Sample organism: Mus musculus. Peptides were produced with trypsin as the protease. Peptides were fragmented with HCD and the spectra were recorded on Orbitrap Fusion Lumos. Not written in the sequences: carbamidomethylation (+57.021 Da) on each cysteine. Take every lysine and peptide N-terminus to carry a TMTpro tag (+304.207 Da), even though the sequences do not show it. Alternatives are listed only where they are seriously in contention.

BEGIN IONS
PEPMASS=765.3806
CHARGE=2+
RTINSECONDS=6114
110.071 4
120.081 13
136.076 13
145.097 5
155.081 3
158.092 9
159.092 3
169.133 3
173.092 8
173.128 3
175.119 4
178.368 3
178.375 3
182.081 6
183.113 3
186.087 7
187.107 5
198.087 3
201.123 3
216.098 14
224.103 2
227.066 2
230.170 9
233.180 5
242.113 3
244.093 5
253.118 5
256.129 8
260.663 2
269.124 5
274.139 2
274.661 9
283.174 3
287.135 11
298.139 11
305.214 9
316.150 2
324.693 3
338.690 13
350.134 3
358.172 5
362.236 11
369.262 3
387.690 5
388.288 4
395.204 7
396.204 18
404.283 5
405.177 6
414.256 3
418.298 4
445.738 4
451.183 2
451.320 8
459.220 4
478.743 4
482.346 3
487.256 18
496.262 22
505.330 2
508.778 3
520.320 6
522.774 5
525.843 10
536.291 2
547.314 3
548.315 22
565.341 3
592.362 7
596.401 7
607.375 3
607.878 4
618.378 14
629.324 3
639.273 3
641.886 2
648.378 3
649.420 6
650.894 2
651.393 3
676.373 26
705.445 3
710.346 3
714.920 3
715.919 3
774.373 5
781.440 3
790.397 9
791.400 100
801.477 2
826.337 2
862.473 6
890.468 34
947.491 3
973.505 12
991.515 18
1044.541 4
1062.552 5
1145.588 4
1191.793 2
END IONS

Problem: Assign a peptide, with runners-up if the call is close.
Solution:
- GWQDVTATNAY (secure)

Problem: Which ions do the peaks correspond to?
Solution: 791.40 -> b4 | 890.47 -> b5 | 676.37 -> b3 | 548.32 -> b2 | 991.52 -> b6 | 136.08 -> immonium Y | 973.51 -> b6-H2O | 362.24 -> b1 | 298.14 -> DVT-H2O internal | 287.14 -> ATN internal | 305.21 -> tag ion | 256.13 -> TAT-H2O internal | 182.08 -> y1 | 862.47 -> a5 | 520.32 -> a2 | 1062.55 -> b7 | 358.17 -> ATNA internal | 269.12 -> ATN-H2O internal | 253.12 -> y2 | 774.37 -> b4-NH3 | 1145.59 -> b8-H2O | 1044.54 -> b7-H2O | 648.38 -> a3 | 350.13 -> y3-NH3 | 159.09 -> immonium W | 274.14 -> TAT internal | 451.18 -> y4-NH3 | 316.15 -> DVT internal

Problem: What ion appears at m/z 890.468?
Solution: m/z 890.468: b5, the first 5 residues (GWQDV), charge 1+.

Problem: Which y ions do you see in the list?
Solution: y1 and y2.